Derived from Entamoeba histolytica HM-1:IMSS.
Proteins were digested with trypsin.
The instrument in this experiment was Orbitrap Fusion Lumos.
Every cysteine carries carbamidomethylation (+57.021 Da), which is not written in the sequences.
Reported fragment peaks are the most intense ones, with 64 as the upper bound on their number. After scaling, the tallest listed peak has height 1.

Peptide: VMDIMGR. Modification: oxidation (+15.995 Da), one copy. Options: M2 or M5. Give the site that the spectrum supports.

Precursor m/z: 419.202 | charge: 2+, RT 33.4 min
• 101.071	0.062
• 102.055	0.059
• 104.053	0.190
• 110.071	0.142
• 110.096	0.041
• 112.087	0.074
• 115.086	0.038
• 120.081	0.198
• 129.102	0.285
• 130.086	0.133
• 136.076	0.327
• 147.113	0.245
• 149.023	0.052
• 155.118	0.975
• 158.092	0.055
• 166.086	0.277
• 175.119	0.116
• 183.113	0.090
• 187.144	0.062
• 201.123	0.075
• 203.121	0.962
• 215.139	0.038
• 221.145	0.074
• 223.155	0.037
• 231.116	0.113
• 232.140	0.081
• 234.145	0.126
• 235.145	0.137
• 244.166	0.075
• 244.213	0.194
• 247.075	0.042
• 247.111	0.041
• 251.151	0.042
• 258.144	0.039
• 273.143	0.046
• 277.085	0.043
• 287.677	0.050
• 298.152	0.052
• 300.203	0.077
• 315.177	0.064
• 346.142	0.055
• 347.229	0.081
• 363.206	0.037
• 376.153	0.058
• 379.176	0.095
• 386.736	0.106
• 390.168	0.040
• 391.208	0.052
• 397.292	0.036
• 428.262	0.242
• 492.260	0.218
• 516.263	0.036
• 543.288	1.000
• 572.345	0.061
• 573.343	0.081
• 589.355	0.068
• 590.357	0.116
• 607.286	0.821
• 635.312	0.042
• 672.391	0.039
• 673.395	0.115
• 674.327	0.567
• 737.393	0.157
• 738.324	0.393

With the modification at M5, the peptide reads VMDIM[+15.9949]GR. For b2 at 231.116, y4 at 492.260 and y5 at 607.286, M5 gives a match and placement on M2 gives none.

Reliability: 99%
Explained peaks: y1 (175.119); y2 (232.140); y3 (379.176); y4 (492.260); y5 (607.286); y6 (738.324); b2 (231.116); b3 (346.142); y1-NH3 (158.092); y3-CH4SO (315.177); y4-CH4SO (428.262); y5-CH4SO (543.288); y6-CH4SO (674.327); a2 (203.121); int(DIM[+15.9949]) (376.153); imm M (104.053); imm R-NH3 (112.087)